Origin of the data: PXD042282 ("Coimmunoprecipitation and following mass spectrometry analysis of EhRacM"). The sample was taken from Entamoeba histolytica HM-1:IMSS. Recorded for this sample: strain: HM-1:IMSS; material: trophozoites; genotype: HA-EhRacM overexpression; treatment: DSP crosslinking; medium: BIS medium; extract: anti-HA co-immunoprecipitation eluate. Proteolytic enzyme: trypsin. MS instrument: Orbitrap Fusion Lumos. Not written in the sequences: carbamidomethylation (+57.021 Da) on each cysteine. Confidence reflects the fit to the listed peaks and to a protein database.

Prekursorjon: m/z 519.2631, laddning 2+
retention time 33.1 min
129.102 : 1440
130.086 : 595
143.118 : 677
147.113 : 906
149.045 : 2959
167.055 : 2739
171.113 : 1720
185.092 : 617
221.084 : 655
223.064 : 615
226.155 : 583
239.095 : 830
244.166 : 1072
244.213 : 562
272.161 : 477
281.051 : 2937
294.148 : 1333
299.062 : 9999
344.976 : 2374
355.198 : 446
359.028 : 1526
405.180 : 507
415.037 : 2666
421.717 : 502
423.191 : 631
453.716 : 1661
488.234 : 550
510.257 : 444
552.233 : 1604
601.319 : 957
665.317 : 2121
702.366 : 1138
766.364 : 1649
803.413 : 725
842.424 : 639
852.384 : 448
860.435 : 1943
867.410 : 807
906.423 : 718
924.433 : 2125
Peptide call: LGTTLEEM[+15.9949]K
Conf.: 99%
Theoretical neutral mass: 1036.5111 Da; From protein: Uncharacterized protein (EHI_068510, C4LU42); Location: 713-721; Species: Entamoeba histolytica; Measured neutral mass: 1036.512 Da
Fragment annotation:
y1-H2O	129.10
y1-NH3	130.09
a2	143.12
y1	147.11
b2	171.11
a3	244.17
b3	272.16
y2	294.15
b4-H2O	355.20
y3-H2O	405.18
y3	423.19
y8-H2O++	453.72
y4-CH4SO	488.23
prec-H2O++	510.26
y4	552.23
y5-CH4SO	601.32
y5	665.32
y6-CH4SO	702.37
y6	766.36
y7-CH4SO	803.41
y8-CH4SO	860.44
y7	867.41
y8-H2O	906.42
y8	924.43